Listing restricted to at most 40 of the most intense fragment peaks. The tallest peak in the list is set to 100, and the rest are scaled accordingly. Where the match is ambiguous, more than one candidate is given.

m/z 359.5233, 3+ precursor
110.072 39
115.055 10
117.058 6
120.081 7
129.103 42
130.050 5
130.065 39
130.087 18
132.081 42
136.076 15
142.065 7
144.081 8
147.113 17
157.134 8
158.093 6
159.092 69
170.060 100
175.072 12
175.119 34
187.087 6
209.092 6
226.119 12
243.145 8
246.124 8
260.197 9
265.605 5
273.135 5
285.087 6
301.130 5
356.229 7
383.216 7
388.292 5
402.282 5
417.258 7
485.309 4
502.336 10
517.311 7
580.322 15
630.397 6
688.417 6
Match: WDSWNKLK
Estimated probability: 0.99
Runners-up: n/a
Modifications: none; Chemical formula: C51H73N13O13; Theoretical neutral mass: 1075.5451 Da; Bonds covered: 5 of 7; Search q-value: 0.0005; Protein: Acyl-CoA-binding protein (Dbi, P31786); Protein positions: 56-63; Protein's organism: Mus musculus; Residues the ladder does not order: W1-S3
Annotated peaks:
m/z 129.103: y1-H2O
m/z 130.087: y1-NH3
m/z 147.113: y1
m/z 159.092: Imm-W
m/z 260.197: y2
m/z 356.229: internal NKL
m/z 388.292: y3
m/z 485.309: y4-NH3
m/z 502.336: y4
m/z 688.417: y5

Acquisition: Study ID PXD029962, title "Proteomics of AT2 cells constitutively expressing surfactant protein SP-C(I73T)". Source organism: Mus musculus. AT2 cells isolated, proteins extracted by MPLEx, reduced, alkylated, trypsin digested, C18 desalted; nanoLC (70 cm C18) on Q Exactive HF-X, data-dependent HCD, label-free. Conditions of this sample: strain: C57BL/6J; material: isolated lung alveolar type 2 cells; genotype: Sftpc I73T knock-in with Emc3 deletion in AT2 cells (I73T/CreERT;Emc3 flox/flox). The enzyme used for digestion was trypsin. Fragmentation used: HCD.